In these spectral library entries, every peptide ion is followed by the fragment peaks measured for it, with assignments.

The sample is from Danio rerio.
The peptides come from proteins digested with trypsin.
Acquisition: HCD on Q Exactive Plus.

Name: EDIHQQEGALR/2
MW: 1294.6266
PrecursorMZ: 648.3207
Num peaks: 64
101.071 4 imm Q
102.055 9 a(1)+
110.071 100 imm H
112.087 9 imm R-NH3
136.061 4
136.075 7
155.092 7
156.076 4
157.108 4 y(1)-H2O+
158.092 5 y(1)-NH3+
166.061 9
175.119 27 y(1)+
217.081 3 a(2)+
217.563 4
223.155 4 int. IH-CO
227.065 5 b(2)-H2O+
230.170 13
234.123 5
245.076 11 b(2)+
248.180 8
249.150 14
251.149 9 int. IH
266.124 10 int. HQ
272.171 4
288.202 3 y(2)+
354.677 5
376.275 7
379.208 4 int. IHQ
416.260 13 y(4)+
449.211 9
452.223 15
461.230 3 y(8)-NH3++
467.224 5 a(4)+
469.742 54 y(8)++
477.208 8 b(4)-H2O+
495.218 10 b(4)+
512.244 4
526.285 13 y(9)++
529.255 3
545.302 13 y(5)+
546.927 3
567.269 6
583.041 11
583.291 21
585.268 6
587.794 3
591.307 4
598.788 8
609.942 5
610.272 3
615.278 5
615.620 6
623.276 4 b(5)+
639.313 16 prec-H2O++
656.335 7 y(6)-NH3+
673.361 31 y(6)+
783.408 10 y(7)-H2O+
784.394 12 y(7)-NH3+
801.419 55 y(7)+
803.413 3
893.925 4
902.927 5
903.431 7
938.477 20 y(8)+
ID confidence: 99%

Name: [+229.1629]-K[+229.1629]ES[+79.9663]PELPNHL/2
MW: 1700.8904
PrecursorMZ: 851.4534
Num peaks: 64
110.071 38 imm H
155.125 8
173.149 7
230.170 44 cleaved tag
248.180 14
269.160 37 y(2)+
349.162 10 int. PNH
363.237 14
376.274 9
383.202 6 y(3)+
393.187 8
462.244 12 y(4)-H2O+
463.226 14 y(4)-NH3+
480.255 46 y(4)+
562.838 8 b(6)-H3PO4++
587.425 11 b(1)+
593.338 13 y(5)+
611.826 12 b(6)++
615.401 27
662.354 6
668.385 9 b(8)-H3PO4++
677.392 7
716.467 9 b(2)+
722.916 11
723.416 12
725.468 8
731.921 11
732.423 12
736.914 15 b(9)-H3PO4++
745.919 33
771.902 6
785.490 48 b(3)-H3PO4+
785.900 7 b(9)++
793.451 9
793.952 24
796.006 7
796.293 6
798.437 10
798.727 8
798.863 6
801.298 6
801.436 7
801.961 14
802.461 100 prec-H3PO4++
810.003 8
810.146 7
811.465 18
812.577 7
818.107 7
818.431 6
819.432 20 y(7)+
819.769 8
820.100 6
829.107 7
829.277 7
842.942 5 prec-NH3++
1011.585 12 b(5)-H3PO4+
1052.359 6
1096.670 6
1109.562 7 b(5)+
1124.669 18 b(6)-H3PO4+
1142.680 8
1222.642 11 b(6)+
1335.759 8 b(8)-H3PO4+
ID confidence: 99%

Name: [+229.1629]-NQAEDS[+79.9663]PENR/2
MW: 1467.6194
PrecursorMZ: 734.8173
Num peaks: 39
112.086 1 imm R-NH3
175.117 6 y(1)+
230.169 3 cleaved tag
248.179 1
272.134 3 y(2)-NH3+
289.160 9 y(2)+
344.211 4 b(1)+
444.274 1 a(2)+
463.229 2
472.270 4 b(2)+
515.254 25 y(4)+
515.311 1 a(3)+
543.305 5 b(3)+
584.277 5 y(5)-H3PO4+
602.285 3
603.954 2
604.286 2
671.828 1
672.346 5 b(4)+
676.820 9
677.312 10
682.251 1 y(5)+
685.328 3
685.762 1
685.824 100 prec-H3PO4++
694.830 20
699.301 2 y(6)-H3PO4+
725.808 3 prec-H2O++
726.300 3 prec-NH3++
787.374 12 b(5)+
828.341 1 y(7)-H3PO4+
856.394 16 b(6)-H3PO4+
874.408 3
899.381 1 y(8)-H3PO4+
1082.493 3 b(8)-H3PO4+
1141.486 1
1196.522 2 b(9)-H3PO4+
1213.515 4
1215.526 3
ID confidence: 99%